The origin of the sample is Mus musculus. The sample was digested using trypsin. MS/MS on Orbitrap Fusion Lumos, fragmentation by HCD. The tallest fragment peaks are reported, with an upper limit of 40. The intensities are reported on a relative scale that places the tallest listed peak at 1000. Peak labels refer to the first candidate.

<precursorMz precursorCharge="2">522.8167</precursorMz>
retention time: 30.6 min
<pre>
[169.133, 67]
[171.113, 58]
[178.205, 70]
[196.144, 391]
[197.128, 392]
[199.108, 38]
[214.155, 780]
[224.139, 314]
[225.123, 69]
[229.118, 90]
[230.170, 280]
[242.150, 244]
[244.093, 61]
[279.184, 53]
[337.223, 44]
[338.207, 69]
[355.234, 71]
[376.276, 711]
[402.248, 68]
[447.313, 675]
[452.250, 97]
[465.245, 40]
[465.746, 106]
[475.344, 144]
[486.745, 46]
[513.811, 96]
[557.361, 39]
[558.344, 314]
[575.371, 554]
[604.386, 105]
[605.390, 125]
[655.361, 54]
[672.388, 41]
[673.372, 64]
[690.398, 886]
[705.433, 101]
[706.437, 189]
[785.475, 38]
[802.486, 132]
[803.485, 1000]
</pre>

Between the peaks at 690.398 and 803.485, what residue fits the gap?
The spacing of 113.087 matches leucine or isoleucine (L/I), whose residue mass is 113.084.

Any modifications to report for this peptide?
Yes, report a TMT 6/10/11-plex tag on K7.

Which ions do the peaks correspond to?
a2 = 214.16; b2-H2O = 224.14; b2-NH3 = 225.12; int ID = 229.12; intact tag = 230.17; b2 = 242.15; int DQ = 244.09; b3-H2O = 337.22; b3-NH3 = 338.21; b3 = 355.23; y1 = 376.28; y5^2 = 402.25; y2 = 447.31; b4-H2O = 452.25; precursor-H2O^2 = 513.81; y3-H2O = 557.36; y3-NH3 = 558.34; y3 = 575.37; y4-H2O = 672.39; y4-NH3 = 673.37; y4 = 690.40; y5-H2O = 785.48; y5 = 803.49

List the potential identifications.
QLIDQAK[+229.1629]
Probability correct: 99%
Not ruled out: nothing close

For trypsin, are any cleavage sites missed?
No, none.